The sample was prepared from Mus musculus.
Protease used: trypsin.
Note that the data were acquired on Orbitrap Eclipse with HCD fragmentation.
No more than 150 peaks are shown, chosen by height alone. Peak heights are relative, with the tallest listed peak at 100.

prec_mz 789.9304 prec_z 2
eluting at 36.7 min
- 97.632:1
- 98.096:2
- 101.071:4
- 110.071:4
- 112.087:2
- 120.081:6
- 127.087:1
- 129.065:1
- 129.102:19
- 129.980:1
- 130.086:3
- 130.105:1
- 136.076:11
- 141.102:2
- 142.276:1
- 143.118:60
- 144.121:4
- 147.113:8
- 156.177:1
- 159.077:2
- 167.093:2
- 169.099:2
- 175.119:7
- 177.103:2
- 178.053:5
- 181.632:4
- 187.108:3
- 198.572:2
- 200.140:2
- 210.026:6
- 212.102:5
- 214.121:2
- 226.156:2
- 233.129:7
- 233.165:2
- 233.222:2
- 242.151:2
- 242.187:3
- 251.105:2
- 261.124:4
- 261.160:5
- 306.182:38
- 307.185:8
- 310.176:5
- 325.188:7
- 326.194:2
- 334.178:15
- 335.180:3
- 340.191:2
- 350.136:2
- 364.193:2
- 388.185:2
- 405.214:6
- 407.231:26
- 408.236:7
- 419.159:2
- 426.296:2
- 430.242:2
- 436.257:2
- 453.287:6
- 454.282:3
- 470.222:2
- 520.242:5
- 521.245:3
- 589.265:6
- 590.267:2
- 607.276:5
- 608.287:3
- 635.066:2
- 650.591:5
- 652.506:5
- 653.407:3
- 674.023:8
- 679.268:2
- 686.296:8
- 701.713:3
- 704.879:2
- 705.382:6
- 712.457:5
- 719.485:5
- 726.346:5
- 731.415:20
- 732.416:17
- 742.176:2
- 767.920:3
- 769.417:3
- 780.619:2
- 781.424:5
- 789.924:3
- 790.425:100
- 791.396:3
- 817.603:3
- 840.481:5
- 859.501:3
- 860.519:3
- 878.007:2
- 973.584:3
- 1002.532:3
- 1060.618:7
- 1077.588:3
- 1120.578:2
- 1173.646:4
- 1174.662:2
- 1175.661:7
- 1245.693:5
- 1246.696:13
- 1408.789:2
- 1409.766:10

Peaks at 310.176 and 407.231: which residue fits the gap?
The match is proline (P): gap 97.055, residue mass 97.053.

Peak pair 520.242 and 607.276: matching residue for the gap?
Observed difference: 87.034. Matching residue: serine (S). Residue mass: 87.032.

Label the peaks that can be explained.
147.113 (y1), 310.176 (y2), 407.231 (y3), 731.415 (y6), 859.501 (y7), 1245.693 (y11), 704.879 (y12²⁺), 334.178 (b2), 405.214 (b3), 520.242 (b4), 607.276 (b5), 129.102 (y1-H2O), 130.086 (y1-NH3), 589.265 (b5-H2O), 143.118 (a1), 306.182 (a2), 781.424 (p-NH3²⁺), 212.102 (internal PN), 226.156 (internal KP), 233.129 (internal PY-CO), 242.187 (internal LK), 261.124 (internal PY), 325.188 (internal PNI), 350.136 (internal YAD), 453.287 (internal LKPN), 136.076 (immonium Y), 130.105 (y1-H2O+i), 144.121 (a1+i), 307.185 (a2+i), 326.194 (internal PNI+i), 335.180 (b2+i), 408.236 (y3+i), 521.245 (b4+i), 590.267 (b5-H2O+i), 732.416 (y6+i)

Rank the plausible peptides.
(cam)-IYADSLKPNIPYK [90%]

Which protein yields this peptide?
Afadin (Afdn, Q9QZQ1), residues 252 to 264.

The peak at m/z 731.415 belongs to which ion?
The ion y6 gives the peak at m/z 731.415; it corresponds to the last 6 residues (PNIPYK), charge 1+.